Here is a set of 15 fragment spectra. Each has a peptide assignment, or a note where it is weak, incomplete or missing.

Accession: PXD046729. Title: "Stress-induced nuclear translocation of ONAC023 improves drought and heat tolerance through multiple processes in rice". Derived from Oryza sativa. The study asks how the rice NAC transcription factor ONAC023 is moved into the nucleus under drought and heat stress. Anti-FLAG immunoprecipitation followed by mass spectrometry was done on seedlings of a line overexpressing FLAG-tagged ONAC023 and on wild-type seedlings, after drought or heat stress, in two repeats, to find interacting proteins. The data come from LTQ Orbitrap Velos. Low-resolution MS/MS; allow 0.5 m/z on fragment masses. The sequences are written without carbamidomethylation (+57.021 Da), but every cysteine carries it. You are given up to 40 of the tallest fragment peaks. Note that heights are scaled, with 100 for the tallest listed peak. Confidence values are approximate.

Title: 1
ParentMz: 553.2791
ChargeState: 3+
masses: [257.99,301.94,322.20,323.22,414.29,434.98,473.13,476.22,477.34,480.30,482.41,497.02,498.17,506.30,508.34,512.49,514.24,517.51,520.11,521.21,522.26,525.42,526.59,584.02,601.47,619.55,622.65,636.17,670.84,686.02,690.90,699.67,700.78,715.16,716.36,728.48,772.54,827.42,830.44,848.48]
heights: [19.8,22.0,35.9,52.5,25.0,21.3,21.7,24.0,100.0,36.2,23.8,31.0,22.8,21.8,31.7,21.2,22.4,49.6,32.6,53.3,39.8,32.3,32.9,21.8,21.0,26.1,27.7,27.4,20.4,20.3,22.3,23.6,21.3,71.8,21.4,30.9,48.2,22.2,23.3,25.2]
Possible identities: no peptide assigned

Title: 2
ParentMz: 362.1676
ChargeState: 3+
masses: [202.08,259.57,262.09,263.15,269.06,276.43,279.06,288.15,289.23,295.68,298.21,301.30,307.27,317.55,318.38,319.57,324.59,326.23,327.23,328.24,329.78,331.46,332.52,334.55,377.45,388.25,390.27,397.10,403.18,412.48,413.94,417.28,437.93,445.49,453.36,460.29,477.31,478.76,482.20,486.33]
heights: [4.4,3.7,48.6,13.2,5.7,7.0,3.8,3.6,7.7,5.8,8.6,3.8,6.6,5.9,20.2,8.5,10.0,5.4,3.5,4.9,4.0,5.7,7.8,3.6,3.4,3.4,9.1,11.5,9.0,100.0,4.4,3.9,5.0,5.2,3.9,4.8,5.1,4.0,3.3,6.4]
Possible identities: no confident match

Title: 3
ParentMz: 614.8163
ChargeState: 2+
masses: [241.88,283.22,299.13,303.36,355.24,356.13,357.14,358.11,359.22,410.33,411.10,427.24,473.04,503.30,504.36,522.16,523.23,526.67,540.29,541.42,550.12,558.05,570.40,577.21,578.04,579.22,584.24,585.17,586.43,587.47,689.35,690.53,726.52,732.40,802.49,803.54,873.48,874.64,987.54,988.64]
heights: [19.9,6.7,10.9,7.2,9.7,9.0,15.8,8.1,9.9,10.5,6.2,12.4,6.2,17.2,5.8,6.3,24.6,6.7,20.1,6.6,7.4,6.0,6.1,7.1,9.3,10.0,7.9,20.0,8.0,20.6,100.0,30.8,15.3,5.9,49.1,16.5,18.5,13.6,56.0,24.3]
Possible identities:
  ELLALY(ph)SK(ac)K(ac), 65%
  ELLALYS(ph)K(ac)K(ac), 35%
Marked peaks, assuming the first: 359.22: y(2); 427.24: b(4); 522.16: b(5)-18; 540.29: b(5); 541.42: b(5) M+1; 689.35: y(4); 690.53: y(4) M+1; 802.49: y(5); 803.54: y(5) M+1; 873.48: y(6)

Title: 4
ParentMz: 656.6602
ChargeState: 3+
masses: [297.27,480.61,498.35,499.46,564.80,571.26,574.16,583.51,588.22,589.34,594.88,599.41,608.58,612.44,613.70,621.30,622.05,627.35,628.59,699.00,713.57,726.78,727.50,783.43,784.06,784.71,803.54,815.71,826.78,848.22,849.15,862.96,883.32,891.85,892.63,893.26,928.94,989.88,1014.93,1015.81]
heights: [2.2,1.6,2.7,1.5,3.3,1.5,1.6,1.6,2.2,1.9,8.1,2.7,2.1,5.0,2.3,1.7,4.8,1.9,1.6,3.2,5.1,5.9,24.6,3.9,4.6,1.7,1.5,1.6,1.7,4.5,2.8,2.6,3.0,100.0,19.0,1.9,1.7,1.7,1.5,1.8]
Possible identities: not identified

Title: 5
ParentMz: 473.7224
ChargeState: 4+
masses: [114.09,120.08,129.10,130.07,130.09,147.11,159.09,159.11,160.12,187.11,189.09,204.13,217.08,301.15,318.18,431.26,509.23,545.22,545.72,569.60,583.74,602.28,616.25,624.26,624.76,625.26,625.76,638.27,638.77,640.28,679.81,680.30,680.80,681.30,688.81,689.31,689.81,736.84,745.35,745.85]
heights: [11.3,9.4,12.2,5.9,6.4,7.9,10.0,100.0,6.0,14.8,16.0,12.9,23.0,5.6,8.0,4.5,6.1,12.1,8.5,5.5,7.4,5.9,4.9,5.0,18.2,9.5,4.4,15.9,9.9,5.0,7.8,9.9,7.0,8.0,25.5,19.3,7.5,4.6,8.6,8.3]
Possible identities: no peptide assigned

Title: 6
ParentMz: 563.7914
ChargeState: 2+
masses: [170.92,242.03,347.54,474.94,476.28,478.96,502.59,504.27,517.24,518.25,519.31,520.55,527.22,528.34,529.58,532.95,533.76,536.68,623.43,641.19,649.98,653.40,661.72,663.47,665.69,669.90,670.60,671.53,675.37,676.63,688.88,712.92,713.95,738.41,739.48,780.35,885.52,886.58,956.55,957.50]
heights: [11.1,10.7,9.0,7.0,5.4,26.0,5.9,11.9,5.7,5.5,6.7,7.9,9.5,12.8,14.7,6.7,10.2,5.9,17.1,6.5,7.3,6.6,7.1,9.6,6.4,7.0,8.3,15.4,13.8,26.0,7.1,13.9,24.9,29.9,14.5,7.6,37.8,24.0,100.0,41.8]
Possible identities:
  K(ac)AFDSFLEK, 70%
  (ac)-KAFDSFLEK, 25%
Marked peaks, assuming the first: 476.28: a(4); 478.96: y(8)^2; 504.27: b(4); 519.31: y(4)-17; 623.43: y(5); 738.41: y(6) or b(6); 885.52: y(7); 886.58: y(7) M+1; 956.55: y(8); 957.50: y(8) M+1

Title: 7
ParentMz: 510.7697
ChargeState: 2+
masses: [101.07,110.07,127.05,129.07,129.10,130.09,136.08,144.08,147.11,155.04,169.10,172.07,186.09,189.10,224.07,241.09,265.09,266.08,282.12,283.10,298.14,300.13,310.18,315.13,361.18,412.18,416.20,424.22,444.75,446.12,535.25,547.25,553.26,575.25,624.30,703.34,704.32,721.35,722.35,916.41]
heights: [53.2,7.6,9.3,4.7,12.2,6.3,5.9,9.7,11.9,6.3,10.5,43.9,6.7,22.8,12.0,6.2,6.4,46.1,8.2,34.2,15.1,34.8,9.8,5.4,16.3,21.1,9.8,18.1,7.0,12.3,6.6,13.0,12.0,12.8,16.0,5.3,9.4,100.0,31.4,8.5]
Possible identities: unassigned

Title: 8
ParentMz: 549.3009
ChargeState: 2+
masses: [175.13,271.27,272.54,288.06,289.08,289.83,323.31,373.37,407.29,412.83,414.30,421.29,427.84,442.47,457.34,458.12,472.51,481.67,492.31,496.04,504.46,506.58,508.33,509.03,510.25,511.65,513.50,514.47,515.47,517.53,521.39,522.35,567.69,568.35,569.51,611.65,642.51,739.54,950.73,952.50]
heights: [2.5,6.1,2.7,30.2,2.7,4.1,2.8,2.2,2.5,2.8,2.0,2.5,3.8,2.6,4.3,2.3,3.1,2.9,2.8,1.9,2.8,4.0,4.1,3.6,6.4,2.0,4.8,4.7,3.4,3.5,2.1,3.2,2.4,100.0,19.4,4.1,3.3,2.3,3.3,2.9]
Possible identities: none found

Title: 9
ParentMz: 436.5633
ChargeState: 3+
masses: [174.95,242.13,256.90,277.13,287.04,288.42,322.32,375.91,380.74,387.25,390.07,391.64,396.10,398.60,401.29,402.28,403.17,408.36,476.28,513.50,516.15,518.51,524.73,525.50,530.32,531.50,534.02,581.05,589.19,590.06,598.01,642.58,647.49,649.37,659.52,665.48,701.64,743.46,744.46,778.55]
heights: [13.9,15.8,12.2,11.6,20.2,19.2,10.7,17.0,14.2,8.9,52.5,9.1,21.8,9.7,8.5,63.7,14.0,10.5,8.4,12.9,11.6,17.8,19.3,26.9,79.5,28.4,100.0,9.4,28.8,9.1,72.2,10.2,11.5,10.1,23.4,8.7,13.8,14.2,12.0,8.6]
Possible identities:
  KLCELVKDM(ox)R, 98%
Modified residues: oxidation on M9
Marked peaks: 242.13: b(2); 322.32: y(2); 402.28: b(3); 403.17: b(3) M+1; 534.02: y(8)^2; 743.46: b(6)

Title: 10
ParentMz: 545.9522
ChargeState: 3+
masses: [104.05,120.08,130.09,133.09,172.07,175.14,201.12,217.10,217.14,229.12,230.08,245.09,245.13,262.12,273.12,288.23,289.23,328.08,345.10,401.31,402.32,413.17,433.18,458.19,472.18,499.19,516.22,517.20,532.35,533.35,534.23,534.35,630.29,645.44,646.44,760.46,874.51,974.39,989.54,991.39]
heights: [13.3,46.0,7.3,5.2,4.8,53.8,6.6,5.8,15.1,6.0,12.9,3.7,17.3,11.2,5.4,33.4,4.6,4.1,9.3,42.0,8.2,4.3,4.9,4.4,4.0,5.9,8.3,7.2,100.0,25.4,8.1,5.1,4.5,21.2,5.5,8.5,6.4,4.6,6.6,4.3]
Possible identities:
  VTMK(ac)QPFDEDLIR picked at isotope +2, 65%
  (ac)-VTMKQPFDEDLIR picked at isotope +2, 30%
Marked peaks, assuming the first: 104.05: Imm-M; 120.08: Imm-F; 175.14: y(1); 201.12: b(2); 288.23: y(2); 401.31: y(3); 402.32: y(3) M+1; 516.22: y(4); 630.29: b(5); 645.44: y(5); 646.44: y(5) M+1; 760.46: y(6); 874.51: b(7); 989.54: b(8)

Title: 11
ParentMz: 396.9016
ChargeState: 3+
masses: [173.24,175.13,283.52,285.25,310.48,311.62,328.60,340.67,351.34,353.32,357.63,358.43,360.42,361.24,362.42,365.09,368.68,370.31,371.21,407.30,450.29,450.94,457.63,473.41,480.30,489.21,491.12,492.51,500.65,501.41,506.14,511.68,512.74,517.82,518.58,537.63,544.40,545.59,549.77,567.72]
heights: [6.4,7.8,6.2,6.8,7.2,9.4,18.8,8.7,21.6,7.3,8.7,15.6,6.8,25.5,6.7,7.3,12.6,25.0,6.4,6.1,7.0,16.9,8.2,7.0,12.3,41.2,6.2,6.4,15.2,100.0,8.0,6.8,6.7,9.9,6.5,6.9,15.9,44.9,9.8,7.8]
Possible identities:
  PLYVAVAQRK(ac) picked at isotope +2, 80%
  PLYVAVAQ(deam)RK(ac) picked at isotope +1, 20%
Marked peaks, assuming the first: 357.63: y(6)^2 or b(7)^2; 407.30: y(7)^2; 489.21: y(8)^2; 544.40: y(4) or b(5); 545.59: y(9)^2

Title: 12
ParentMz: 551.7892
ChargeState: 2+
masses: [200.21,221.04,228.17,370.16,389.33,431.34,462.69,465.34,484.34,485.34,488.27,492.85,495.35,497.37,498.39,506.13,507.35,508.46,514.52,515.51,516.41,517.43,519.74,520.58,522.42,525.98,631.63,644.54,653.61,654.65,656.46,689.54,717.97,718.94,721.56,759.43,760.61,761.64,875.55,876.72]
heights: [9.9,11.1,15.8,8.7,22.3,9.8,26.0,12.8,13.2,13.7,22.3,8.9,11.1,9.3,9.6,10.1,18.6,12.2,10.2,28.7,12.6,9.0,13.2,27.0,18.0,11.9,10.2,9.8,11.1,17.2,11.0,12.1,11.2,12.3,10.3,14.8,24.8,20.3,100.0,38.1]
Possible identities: no peptide assigned

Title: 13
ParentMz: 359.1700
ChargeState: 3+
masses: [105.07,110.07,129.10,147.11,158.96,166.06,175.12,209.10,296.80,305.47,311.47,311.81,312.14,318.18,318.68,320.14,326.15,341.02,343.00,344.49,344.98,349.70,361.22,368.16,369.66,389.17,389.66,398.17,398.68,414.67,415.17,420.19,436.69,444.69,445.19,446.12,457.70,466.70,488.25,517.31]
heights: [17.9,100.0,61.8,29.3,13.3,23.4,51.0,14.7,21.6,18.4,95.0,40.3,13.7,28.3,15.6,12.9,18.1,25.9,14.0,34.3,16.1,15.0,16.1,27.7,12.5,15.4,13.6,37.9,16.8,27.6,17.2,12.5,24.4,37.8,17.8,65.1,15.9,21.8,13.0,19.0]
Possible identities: unassigned

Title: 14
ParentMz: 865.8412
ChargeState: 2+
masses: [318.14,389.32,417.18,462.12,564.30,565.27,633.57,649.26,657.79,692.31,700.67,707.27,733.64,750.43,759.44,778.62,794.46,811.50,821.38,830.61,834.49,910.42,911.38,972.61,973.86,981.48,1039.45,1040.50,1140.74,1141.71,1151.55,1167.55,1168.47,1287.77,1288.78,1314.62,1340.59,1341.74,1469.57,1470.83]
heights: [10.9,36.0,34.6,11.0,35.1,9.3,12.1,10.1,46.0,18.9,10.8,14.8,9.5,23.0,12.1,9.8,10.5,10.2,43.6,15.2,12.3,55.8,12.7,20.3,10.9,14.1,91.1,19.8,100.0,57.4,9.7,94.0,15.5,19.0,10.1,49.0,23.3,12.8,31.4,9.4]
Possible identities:
  EY(ph)AM(ox)TEVS(ph)K(ac)RGNK, 95%
Modified residues: phosphorylation on Y2, oxidation on M4, phosphorylation on S8 and acetylation on K9
Marked peaks: 318.14: y(3); 692.31: b(5); 794.46: y(6)-17; 811.50: y(6); 821.38: b(6); 910.42: y(7); 911.38: y(7) M+1; 1039.45: y(8); 1040.50: y(8) M+1; 1140.74: y(9); 1141.71: y(9) M+1; 1287.77: y(10); 1288.78: y(10) M+1; 1470.83: b(11)

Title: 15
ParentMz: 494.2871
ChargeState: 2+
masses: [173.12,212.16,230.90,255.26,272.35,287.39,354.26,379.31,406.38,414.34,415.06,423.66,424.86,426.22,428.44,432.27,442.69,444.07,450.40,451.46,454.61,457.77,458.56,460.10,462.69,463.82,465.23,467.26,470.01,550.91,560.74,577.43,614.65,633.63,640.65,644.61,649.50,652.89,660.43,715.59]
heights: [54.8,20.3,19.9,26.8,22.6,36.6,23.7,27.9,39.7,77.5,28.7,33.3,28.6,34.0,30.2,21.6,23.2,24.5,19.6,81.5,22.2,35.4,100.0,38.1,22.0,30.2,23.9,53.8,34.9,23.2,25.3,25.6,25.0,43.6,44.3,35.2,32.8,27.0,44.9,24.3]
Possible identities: no peptide assigned